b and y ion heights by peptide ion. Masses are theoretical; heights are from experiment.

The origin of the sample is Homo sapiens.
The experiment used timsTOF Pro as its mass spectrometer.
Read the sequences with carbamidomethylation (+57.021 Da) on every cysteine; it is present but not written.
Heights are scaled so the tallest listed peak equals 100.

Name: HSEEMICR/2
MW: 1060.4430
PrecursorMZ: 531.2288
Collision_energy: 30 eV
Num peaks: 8
225.10 67 b2
448.23 16 y3
579.27 49 y4
708.32 45 y5
727.31 44 b6
837.36 68 y6
887.34 46 b7
924.39 100 y7

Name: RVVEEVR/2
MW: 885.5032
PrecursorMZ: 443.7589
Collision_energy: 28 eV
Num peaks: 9
274.19 100 y2
355.25 65 b3
403.23 60 y3
484.29 71 b4
532.27 72 y4
613.33 94 b5
631.34 79 y5
712.40 75 b6
730.41 81 y6

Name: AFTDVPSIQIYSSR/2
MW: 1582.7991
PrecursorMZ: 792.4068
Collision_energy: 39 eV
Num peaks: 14
219.11 49 b2
320.16 38 b3
435.19 41 b4
512.25 45 y4
534.26 45 b5
625.33 42 y5
718.34 19 b7
753.39 44 y6
831.42 35 b8
953.51 24 y8
1050.56 100 y9
1072.57 21 b10
1149.63 41 y10
1365.70 66 y12

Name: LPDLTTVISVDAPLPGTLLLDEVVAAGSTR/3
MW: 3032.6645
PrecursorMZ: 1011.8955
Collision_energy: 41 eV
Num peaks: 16
363.20 70 y3
420.22 67 y4
491.26 65 y5
562.29 58 y6
661.36 63 y7
740.42 42 b7
760.43 62 y8
799.94 100 y16++
853.50 53 b8
889.47 57 y9
1004.50 38 y10
1117.58 52 y11
1154.63 47 b11
1230.67 15 y12
1247.69 15 y25++
1435.80 34 b14

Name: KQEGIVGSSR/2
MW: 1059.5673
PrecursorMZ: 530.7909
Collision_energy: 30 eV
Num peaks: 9
386.20 30 b3
406.20 36 y4
505.27 87 y5
556.31 37 b5
618.36 30 y6
675.38 100 y7
799.43 14 b8
804.42 35 y8
932.48 29 y9

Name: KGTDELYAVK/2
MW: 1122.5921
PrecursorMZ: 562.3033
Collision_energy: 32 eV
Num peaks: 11
402.20 54 b4
480.28 46 y4
531.24 33 b5
644.33 50 b6
722.41 25 y6
807.39 100 b7
837.44 17 y7
878.43 55 b8
938.48 22 y8
977.49 16 b9
995.50 39 y9

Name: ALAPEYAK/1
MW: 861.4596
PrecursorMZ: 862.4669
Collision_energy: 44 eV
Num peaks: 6
256.17 67 b3
381.21 63 y3
482.26 83 b5
607.31 85 y5
645.32 75 b6
678.35 100 y6

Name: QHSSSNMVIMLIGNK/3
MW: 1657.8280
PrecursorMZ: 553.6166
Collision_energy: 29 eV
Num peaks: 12
318.18 50 y3
386.66 54 b7++
431.26 62 y4
527.22 4 b5
544.35 100 y5
610.33 23 y11++
641.26 30 b6
675.39 68 y6
772.30 40 b7
788.47 38 y7
871.37 93 b8
887.54 25 y8

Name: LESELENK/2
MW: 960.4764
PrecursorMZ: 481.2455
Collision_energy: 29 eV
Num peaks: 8
243.13 82 b2
390.20 54 y3
459.21 23 b4
503.28 46 y4
572.29 31 b5
632.32 72 y5
719.36 54 y6
848.40 100 y7